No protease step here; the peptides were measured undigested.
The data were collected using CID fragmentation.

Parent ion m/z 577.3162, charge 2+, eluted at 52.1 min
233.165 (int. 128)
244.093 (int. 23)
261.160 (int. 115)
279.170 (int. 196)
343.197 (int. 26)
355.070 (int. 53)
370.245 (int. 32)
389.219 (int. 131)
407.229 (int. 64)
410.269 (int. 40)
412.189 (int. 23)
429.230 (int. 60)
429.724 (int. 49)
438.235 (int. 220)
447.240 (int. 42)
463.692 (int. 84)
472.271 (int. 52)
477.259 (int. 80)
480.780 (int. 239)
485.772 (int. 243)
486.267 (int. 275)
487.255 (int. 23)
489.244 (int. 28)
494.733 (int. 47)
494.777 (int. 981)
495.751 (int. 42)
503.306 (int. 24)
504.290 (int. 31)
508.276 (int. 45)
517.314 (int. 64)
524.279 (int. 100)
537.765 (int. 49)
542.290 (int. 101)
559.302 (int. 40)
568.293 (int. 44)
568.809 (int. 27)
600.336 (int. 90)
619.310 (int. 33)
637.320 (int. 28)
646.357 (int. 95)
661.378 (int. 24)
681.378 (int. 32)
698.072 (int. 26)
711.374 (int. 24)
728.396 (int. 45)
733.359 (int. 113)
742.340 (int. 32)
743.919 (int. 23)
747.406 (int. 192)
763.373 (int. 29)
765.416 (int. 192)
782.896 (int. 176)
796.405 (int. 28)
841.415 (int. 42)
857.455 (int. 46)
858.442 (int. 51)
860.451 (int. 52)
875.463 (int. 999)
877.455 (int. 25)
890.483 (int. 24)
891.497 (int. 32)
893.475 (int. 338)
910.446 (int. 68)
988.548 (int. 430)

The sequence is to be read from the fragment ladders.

Neutral mass 1152.618 Da (precursor m/z 577.3162, 2+).

y series (read from the C-terminus; start 19.018, water plus a proton):
y2 279.170: +260.152 = maybe F + L/I; order not shown
y3 407.229: +128.059 = Q
y4 508.276: +101.047 = T
y5 637.320: +129.044 = E
y6 765.416: +128.096 = K
y7 893.475: +128.059 = Q
Last y ion to whole peptide (MH+): 260.15 = maybe F + L/I; order not shown

Take a proton (1.007) as the start and read the b series from the N-terminus:
b2 261.160: +260.153 = maybe F + L/I; order not shown
b3 389.219: +128.059 = Q
b4 517.314: +128.095 = K
b5 646.357: +129.043 = E
b6 747.406: +101.049 = T
b7 875.463: +128.057 = Q
b8 988.548: +113.085 = L/I
Going from the last b ion to the whole peptide (MH+ minus water): 147.07 = F

What the steps support is [260.153]QKETQLF; they leave the rest open. L stands for leucine or isoleucine, which have the same mass.

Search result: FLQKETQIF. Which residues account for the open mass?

The gap of 260.153 is FL, calculated 260.152.
Whole peptide: calculated 1152.618 Da, measured 1152.618.

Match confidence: 0.99
Peak labels: {"y2": 279.170, "y3": 407.229, "y4": 508.276, "y5": 637.320, "y6": 765.416, "y7": 893.475, "y7(2+)": 447.240, "b2": 261.160, "b3": 389.219, "b4": 517.314, "b5": 646.357, "b6": 747.406, "b7": 875.463, "b7(2+)": 438.235, "b8": 988.548, "b8(2+)": 494.777, "y5-H2O": 619.310, "b7-H2O": 857.455, "b7-NH3": 858.442, "b7-H2O(2+)": 429.230, "b7-NH3(2+)": 429.724, "b8-H2O(2+)": 485.772, "b8-NH3(2+)": 486.267, "a2": 233.165, "p-NH3(2+)": 568.809, "internal-TQI": 343.197, "internal-LQK": 370.245, "internal-QKET": 487.255}